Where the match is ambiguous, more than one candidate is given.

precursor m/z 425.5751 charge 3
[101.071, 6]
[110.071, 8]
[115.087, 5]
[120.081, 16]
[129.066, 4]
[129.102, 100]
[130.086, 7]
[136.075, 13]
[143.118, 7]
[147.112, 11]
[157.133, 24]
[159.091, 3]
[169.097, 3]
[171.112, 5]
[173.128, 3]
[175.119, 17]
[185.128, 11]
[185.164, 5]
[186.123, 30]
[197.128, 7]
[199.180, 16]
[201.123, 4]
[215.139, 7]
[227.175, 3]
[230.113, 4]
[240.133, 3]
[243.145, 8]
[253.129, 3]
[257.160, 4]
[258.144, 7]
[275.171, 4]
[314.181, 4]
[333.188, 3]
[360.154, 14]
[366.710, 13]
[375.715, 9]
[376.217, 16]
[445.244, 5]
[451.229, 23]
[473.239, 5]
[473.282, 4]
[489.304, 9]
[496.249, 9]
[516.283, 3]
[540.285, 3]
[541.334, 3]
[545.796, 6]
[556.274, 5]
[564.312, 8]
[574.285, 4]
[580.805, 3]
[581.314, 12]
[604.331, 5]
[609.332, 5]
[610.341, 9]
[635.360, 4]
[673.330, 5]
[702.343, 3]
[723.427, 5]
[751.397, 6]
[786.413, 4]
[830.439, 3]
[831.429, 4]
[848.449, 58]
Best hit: IAGGKPFDITQK - almost certain
PTMs: none
Chemical formula: C58H95N15O17
Calculated mass: 1273.7030 Da
Matched intensity: 57%
Observed mass: 1273.703 Da
Stretches of unproven order: G3-K5
Fragment ions: 147.112 (y1), 275.171 (y2), 376.217 (y3), 489.304 (y4), 604.331 (y5), 751.397 (y6), 848.449 (y7), 545.796 (y10++), 581.314 (y11++), 185.128 (b2), 786.413 (b8), 129.102 (y1-H2O), 130.086 (y1-NH3), 257.160 (y2-H2O), 258.144 (y2-NH3), 830.439 (y7-H2O), 831.429 (y7-NH3), 157.133 (a2), 243.145 (int(GGK)), 314.181 (int(AGGK)), 360.154 (int(PFD)), 473.239 (int(PFDI)), 574.285 (int(PFDIT)), 702.343 (int(PFDITQ)), 101.071 (imm Q), 120.081 (imm F)

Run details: Ancient human dental calculus specimens were analysed to compare how the demineralisation acid (EDTA or HCl) and the protein extraction method (ultrafiltration, acetone precipitation or SP3 magnetic beads) affect recovered proteome complexity and sequence coverage. Soluble and insoluble (GuHCl) protein fractions were processed separately or pooled, with extraction blanks run alongside. Recorded for this sample: organism: Homo sapiens; material: ancient dental calculus; protein fraction: insoluble (GuHCl). Digestion enzyme: trypsin.